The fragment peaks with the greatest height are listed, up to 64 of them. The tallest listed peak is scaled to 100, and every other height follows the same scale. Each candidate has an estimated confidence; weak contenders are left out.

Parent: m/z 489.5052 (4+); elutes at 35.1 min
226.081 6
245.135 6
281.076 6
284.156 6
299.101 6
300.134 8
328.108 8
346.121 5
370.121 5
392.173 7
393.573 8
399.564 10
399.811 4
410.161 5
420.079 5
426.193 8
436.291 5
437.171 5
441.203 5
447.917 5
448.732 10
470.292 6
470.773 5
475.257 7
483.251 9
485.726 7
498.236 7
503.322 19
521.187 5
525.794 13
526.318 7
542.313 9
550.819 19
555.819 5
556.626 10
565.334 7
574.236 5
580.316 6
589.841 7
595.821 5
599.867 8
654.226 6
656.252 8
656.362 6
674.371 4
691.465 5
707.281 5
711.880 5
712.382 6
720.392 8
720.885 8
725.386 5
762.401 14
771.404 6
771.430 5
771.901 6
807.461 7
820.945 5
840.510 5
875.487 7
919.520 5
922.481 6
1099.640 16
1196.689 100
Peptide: ANEVTEDPPKIEELKDK
Posterior probability: 0.90
PTMs: none
Error: +1.1 ppm
Residues the ladder does not order: A1-E3, P9-E13, L14-K17
Annotation: 399.564 -> y10+++; 436.291 -> int PPKI; 503.322 -> y4; 565.334 -> int PPKIE; 589.841 -> y10-H2O++; 656.362 -> y11++; 711.880 -> y12-H2O++; 712.382 -> y12-H2O++ 13C; 720.885 -> y12++; 762.401 -> y13-H2O++; 771.404 -> y13++; 771.901 -> y13++ 13C; 820.945 -> y14++; 1099.640 -> y9; 1196.689 -> y10

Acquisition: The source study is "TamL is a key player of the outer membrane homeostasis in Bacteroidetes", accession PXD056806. This one is from Flavobacterium johnsoniae. Recorded for this sample: medium: CYE medium. Protein cleavage by trypsin. The spectra were recorded on timsTOF Pro.